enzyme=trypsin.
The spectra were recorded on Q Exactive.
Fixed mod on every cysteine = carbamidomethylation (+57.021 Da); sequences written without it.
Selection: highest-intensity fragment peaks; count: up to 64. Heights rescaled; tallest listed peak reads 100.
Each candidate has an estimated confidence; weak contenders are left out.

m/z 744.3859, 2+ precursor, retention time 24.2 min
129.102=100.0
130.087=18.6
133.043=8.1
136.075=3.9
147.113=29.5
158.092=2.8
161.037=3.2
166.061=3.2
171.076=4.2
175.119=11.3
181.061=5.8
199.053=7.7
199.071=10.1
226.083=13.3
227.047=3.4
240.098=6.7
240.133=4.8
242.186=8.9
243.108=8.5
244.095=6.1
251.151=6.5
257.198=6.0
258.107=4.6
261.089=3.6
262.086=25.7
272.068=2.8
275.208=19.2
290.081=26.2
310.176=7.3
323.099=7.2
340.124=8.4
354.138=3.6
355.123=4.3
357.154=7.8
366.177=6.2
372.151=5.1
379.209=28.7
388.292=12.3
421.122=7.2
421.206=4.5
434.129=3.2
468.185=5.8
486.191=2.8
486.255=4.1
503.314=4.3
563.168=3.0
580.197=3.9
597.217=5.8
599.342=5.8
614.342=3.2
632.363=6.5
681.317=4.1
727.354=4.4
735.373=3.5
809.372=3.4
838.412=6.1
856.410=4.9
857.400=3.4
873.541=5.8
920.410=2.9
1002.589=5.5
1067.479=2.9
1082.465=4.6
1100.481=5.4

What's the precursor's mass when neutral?
Mass (neutral) 1486.757 Da, computed as (m/z − 1.00728) × 2.

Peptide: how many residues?
Number of residues: 12.

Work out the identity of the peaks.
y1-H2O = 129.10, y1 = 147.11, y2 = 275.21, y1-NH3 = 130.09, b2-H2O = 226.08, y3 = 388.29, b3-H2O = 340.12, int(NNQ) = 357.15, y5 = 632.36, b2 = 244.10, b7-H2O = 838.41, y2-H2O = 257.20, b4-H2O = 468.19, b5-H2O = 597.22, y7 = 873.54, y8 = 1002.59, b9 = 1100.48, int(NQE) = 372.15, b7 = 856.41, b9-H2O = 1082.47, y4 = 503.31, int(KIED) = 486.26, int(NQE-H2O) = 354.14, p-H2O++ = 735.37, y5-H2O = 614.34, b4 = 486.19

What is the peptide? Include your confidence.
ENNQEKIEDIKK (98%)

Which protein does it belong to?
Lipoprotein (TDE_1940, Q73LC5), residues 53 to 64.